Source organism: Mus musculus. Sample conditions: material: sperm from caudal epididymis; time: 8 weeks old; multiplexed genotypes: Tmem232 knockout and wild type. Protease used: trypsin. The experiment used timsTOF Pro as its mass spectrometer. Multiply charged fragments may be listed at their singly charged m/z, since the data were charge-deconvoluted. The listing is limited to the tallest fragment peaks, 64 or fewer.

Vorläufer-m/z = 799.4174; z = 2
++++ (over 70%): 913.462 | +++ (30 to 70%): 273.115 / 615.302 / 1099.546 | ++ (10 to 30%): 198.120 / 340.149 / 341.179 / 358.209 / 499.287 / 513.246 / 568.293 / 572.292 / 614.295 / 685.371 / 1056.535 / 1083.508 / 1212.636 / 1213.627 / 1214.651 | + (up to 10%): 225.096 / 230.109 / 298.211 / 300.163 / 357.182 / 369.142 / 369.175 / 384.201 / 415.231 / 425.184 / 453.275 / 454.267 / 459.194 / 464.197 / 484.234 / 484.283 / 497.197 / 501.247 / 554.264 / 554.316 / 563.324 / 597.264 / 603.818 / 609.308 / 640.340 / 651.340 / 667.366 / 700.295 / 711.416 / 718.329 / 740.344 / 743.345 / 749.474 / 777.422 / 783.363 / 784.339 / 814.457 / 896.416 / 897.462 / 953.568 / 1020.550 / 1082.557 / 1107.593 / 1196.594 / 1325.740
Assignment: SNAILWLWTSHNR, 0.99
Molecular formula: C73H108N22O19; Bond coverage: 6 of 12; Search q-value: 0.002; Organism: Mus musculus; Residues whose order the peaks leave open: S1-A3, L7-W8, S10-R13
Peak annotations: 513.246: y4; 614.295: y5; 913.462: y7; 1099.546: y8; 1212.636: y9; 273.115: b3; 499.287: b5; 685.371: b6; 597.264: y5-NH3; 783.363: y6-NH3; 369.175: b4-NH3; 667.366: b6-H2O; 298.211: internal AIL